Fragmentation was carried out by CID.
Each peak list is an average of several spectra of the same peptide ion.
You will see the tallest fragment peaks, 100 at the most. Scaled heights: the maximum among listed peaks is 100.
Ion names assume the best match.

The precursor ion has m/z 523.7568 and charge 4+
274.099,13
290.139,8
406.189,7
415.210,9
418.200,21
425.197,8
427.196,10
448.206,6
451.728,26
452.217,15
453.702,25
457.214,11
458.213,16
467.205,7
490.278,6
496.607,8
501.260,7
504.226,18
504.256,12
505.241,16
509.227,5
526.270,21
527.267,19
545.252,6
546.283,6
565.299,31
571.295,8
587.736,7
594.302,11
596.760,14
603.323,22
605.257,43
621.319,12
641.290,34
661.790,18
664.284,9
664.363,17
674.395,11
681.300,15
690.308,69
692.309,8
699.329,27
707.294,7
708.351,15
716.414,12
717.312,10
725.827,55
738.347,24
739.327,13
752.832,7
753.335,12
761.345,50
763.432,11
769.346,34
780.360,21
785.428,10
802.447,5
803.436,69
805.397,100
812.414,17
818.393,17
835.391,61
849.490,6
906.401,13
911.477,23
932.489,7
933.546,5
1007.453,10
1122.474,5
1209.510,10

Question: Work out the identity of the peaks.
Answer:
GDT internal 274.099
y2 290.139
y3 427.196
y7++ 453.702
b5 458.213
y8++ 504.226
y4-NH3 509.227
y4 526.270
b6 571.295
y10++ 605.257
y5 641.290
y11++ 661.790
y12-H2O++ 681.300
y12++ 690.308
y13-NH3++ 717.312
y13++ 725.827
y14-NH3++ 752.832
y14-NH3++ M+1 753.335
y14++ 761.345
y6 769.346
y7 906.401
y8 1007.453
y9 1122.474
y10 1209.510

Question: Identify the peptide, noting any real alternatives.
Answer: ALGDTLAAGLSDTHQDVHDR [0.99]

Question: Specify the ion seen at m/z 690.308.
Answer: You are looking at y12++ at m/z 690.308, which corresponds to the last 12 residues (GLSDTHQDVHDR), charge 2+.

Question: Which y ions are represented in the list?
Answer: y2, y3, y4, y5, y6, y7, y8, y9, y10, y11, y12, y13 and y14.

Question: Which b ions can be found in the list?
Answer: b5 and b6.